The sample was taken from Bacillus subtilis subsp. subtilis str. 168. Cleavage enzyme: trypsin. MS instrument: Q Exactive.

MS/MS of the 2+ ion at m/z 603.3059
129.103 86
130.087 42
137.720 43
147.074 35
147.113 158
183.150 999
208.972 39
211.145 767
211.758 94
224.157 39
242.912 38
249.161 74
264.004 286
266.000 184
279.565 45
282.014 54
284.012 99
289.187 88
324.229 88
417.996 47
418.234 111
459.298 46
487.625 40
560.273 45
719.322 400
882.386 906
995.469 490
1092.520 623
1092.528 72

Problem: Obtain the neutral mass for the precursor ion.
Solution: 1204.597 Da, where the mass equals 2 times (m/z − 1.00728).

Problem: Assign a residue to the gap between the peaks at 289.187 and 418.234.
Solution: For a gap of 129.047, the match is glutamate (E), with residue mass 129.043.

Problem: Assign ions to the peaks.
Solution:
* 147.11 = y1 +K
* 289.19 = y3 +AA
* 418.23 = y4 +E
* 719.32 = y7 +GED
* 882.39 = y8 +Y
* 995.47 = y9 +L
* 1092.52 = y10 +P
* 211.15 = b2 +LP
* 324.23 = b3 +L
* 129.10 = y1-H2O
* 130.09 = y1-NH3
* 183.15 = a2
* 560.27 = internal-PLYGE

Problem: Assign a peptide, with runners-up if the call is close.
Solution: LPLYGEDEAAK [0.99]

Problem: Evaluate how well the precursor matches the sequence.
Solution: Error in ppm: -0.3 (calculated m/z 603.3061).